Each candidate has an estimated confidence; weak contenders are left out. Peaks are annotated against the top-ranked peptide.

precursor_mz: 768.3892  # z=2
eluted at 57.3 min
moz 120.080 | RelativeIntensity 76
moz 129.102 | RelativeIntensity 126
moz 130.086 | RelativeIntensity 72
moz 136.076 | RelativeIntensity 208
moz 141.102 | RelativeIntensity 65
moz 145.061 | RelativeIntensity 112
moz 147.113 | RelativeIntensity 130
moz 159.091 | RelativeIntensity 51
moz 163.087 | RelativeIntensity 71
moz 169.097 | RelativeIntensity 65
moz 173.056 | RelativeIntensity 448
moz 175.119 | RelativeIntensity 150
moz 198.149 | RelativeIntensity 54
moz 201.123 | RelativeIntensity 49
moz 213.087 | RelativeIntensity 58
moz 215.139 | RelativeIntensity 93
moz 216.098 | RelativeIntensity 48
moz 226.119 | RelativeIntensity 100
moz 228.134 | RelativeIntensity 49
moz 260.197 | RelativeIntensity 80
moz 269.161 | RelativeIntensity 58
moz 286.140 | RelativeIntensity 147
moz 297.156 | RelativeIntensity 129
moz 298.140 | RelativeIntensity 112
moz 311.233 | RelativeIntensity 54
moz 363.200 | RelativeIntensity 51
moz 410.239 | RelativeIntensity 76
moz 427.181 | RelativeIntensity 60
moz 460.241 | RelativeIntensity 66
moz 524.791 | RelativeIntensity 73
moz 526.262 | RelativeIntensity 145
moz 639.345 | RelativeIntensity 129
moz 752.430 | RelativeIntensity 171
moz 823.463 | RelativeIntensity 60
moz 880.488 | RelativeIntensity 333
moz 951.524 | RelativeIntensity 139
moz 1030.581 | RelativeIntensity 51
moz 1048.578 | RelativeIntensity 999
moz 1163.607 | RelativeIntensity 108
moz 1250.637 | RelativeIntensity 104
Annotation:
175.119,y1 +R
363.200,y3 +TS
526.262,y4 +Y
639.345,y5 +I
752.430,y6 +I
823.463,y7 +A
880.488,y8 +G
951.524,y9 +A
1048.578,y10 +P
524.791,y10^2
1163.607,y11 +D
1250.637,y12 +S
173.056,b1 +[+43.0058]-E
286.140,b2 +L
145.061,a1
141.102,int(PA-28)
169.097,int(PA)
201.123,int(LS)
213.087,int(DP)
226.119,int(PAG)
297.156,int(PAGA)
410.239,int(PAGAI)
136.076,imm(Y)
Putative IDs: {"[+43.0058]-ELSDPAGAIIYTSR": "99%"}
Modifications: carbamylation on the N-terminus
Formula: C66H106N18O24
Calculated mass: 1534.7627 Da
Mass error: +0.7 ppm
Matched intensity: 76%
Bond coverage: 12 of 13
Protein match: Phosphoribosylformylglycinamidine synthase (PFAS, O15067)
Location: 528-541
Species: Homo sapiens
Measured neutral mass: 1534.764 Da
Residues the ladder does not order: T12-S13

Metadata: Species: Homo sapiens. The digest was prepared with trypsin. Method used for fragmentation: HCD.